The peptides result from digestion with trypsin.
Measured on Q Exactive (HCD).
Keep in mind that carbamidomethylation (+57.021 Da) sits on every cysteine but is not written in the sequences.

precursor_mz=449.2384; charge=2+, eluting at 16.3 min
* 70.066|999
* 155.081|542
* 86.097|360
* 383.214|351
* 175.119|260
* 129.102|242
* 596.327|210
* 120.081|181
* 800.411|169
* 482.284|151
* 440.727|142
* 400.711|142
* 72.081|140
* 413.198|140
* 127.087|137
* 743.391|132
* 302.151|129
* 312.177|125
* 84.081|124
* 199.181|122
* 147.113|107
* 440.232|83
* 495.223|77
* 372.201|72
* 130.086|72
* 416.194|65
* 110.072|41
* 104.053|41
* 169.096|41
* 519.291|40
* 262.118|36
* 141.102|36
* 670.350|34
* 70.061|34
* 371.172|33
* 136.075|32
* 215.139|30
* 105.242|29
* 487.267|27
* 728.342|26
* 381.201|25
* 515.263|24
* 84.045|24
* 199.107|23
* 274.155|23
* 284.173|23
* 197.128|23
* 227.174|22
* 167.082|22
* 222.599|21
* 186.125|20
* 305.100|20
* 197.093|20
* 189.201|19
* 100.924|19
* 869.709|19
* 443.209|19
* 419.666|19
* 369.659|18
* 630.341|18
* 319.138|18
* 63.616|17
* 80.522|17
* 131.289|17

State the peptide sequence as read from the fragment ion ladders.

Precursor: m/z 449.2384; charge: 2+; neutral mass: 896.462 Da.

y ladder as read from the C-terminus, with water plus a proton (19.018) as the base:
y1 175.119: +156.101 = R
y2 312.177: +137.058 = H
y3 383.214: +71.037 = A
y4 482.284: +99.070 = V
y5 596.327: +114.043 = N
y6 743.391: +147.064 = F
y7 800.411: +57.020 = G
Interval from the last y ion to the full peptide (MH+): 97.06 = P

b series, N-terminal residue first, counted from a proton (1.007):
b2 155.081: +154.074 = a gap that may be G + P (this step gives no order)
b3 302.151: +147.070 = F
b4 416.194: +114.043 = N
b5 515.263: +99.069 = V
Last b -> MH+ - H2O (whole peptide): 364.20 = residues left unassigned

Matched to PGFNVAHR, 896.462 Da calc.

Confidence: 99%
Assignments:
70.07	Imm-P
155.08	b2
383.21	y3
175.12	y1
596.33	y5
120.08	Imm-F
800.41	y7
482.28	y4
440.73	precursor-NH3(2+)
400.71	y7(2+)
72.08	Imm-V
127.09	a2
743.39	y6
302.15	b3
312.18	y2
440.23	precursor-H2O(2+)
372.20	y6(2+)
416.19	b4
110.07	Imm-H
262.12	internal FN
487.27	a5
515.26	b5
274.16	a3
319.14	internal GFN